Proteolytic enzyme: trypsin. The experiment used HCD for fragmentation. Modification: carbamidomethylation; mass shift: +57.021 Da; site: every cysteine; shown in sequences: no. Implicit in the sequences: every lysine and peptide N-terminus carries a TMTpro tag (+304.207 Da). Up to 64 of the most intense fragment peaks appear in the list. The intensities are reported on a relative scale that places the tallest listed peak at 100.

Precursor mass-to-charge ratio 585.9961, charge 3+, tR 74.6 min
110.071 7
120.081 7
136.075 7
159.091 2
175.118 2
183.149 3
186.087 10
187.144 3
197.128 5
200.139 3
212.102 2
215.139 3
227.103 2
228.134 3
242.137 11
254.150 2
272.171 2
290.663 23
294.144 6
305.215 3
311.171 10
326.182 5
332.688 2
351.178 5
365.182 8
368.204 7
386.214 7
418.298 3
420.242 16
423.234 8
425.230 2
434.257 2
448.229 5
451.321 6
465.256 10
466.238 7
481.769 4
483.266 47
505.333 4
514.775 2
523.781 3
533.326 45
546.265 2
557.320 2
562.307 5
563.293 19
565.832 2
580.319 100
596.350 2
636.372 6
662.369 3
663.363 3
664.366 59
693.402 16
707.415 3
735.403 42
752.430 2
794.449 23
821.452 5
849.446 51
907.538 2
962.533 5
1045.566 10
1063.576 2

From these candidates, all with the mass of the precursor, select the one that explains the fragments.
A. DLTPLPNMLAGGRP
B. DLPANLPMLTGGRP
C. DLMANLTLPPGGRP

Answer: C

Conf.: firm, 99%
Identified fragments:
  272.171 y2 +RP
  386.214 y4 +GG
  483.266 y5 +P
  242.137 y5²⁺
  580.319 y6 +P
  290.663 y6²⁺
  693.402 y7 +L
  794.449 y8 +T
  907.538 y9 +L
  420.242 b1 +D
  533.326 b2 +L
  664.366 b3 +M
  735.403 b4 +A
  849.446 b5 +N
  962.533 b6 +L
  1063.576 b7 +T
  368.204 y4-H2O
  466.238 y5-NH3
  563.293 y6-NH3
  1045.566 b7-H2O
  505.333 a2
  636.372 a3
  821.452 a5
  186.087 internal AN
  187.144 internal LT-CO
  197.128 internal LT-H2O
  200.139 internal NL-CO
  212.102 internal PGG
  215.139 internal LT
  228.134 internal NL
  465.256 internal PPGGR
  305.215 tag ion